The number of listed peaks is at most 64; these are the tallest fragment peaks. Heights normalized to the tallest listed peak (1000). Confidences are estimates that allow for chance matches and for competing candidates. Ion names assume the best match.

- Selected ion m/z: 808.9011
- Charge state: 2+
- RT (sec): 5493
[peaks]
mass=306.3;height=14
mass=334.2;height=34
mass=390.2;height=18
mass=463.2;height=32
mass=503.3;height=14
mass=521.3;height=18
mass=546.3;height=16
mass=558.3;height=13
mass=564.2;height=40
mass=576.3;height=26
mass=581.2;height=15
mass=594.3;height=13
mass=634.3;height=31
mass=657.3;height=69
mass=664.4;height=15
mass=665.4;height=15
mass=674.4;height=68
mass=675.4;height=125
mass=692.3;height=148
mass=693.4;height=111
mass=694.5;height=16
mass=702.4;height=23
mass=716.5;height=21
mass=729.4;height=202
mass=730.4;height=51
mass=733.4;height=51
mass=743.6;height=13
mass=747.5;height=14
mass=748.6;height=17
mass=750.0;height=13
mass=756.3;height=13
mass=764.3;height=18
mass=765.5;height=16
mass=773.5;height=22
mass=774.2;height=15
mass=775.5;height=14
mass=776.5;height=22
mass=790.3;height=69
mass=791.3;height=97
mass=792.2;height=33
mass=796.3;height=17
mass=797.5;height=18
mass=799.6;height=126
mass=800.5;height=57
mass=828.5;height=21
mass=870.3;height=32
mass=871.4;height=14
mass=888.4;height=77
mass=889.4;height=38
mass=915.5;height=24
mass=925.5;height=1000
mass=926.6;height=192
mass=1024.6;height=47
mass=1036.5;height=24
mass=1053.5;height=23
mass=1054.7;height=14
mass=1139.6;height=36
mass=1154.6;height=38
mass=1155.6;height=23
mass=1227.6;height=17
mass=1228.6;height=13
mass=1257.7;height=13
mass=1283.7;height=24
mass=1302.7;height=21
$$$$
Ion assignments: y3 = 390.2; y4 = 503.3; y6 = 729.4; y7 = 828.5; y8 = 925.5; y9 = 1053.5; y10 = 1154.6; y11 = 1283.7; b2 = 334.2; b3 = 463.2; b4 = 564.2; b5 = 692.3; b7 = 888.4; y9-NH3 = 1036.5; b5-H2O = 674.4; b5-NH3 = 675.4; p-H2O++ = 799.6; y6 isotope = 730.4; b7 isotope = 889.4; y8 isotope = 926.6; y9 isotope = 1054.7; y10 isotope = 1155.6
Proposed peptide: FWETQPVPEINEK
Match probability: 0.99
PTMs: none; Elemental formula: C75H109N17O23; Precursor mass error: -0.4 ppm; Intensity explained: 67%; Observed mass: 1615.788 Da; Residues whose order the peaks leave open: F1-W2, P8-E9, N11-K13

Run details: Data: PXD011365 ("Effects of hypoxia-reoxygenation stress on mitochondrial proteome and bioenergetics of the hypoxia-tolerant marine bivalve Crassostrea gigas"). The sample analysed here came from Magallana gigas. Sample details: material: gill mitochondria; extract: phosphoprotein-enriched mitochondrial proteins. Digestion was done with trypsin. Which fragmentation method? CID. The fragment scans are low resolution (about ±0.5 m/z).